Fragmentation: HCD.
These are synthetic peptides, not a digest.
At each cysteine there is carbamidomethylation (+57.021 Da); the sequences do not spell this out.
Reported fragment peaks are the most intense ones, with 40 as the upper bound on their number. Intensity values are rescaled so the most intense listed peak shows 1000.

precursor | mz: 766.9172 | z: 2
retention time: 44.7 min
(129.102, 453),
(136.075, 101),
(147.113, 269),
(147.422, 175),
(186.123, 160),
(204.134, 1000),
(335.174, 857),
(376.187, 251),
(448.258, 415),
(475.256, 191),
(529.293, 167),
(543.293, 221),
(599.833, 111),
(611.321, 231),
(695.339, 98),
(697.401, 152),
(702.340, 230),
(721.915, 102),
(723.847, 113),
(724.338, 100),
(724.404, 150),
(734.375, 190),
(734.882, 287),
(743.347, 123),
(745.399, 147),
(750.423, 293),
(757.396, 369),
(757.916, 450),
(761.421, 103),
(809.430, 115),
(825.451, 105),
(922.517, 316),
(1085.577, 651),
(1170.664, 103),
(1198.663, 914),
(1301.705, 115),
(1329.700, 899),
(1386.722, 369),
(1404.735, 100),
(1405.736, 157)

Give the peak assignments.
y_1-H2O = 129.10; immonium Y = 136.08; y_1 = 147.11; y_2-H2O = 186.12; y_2 = 204.13; y_3 = 335.17; y_4 = 448.26; b_8++ = 543.29; b_9++ = 599.83; y_5 = 611.32; y_6 = 724.40; parent-H2O++ = 757.92; b_6 = 809.43; y_7 = 825.45; b_7 = 922.52; b_8 = 1085.58; a_9 = 1170.66; b_9 = 1198.66; a_10 = 1301.71; b_10 = 1329.70; b_11 = 1386.72

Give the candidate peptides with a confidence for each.
- YFQRITLYLMGK 0.99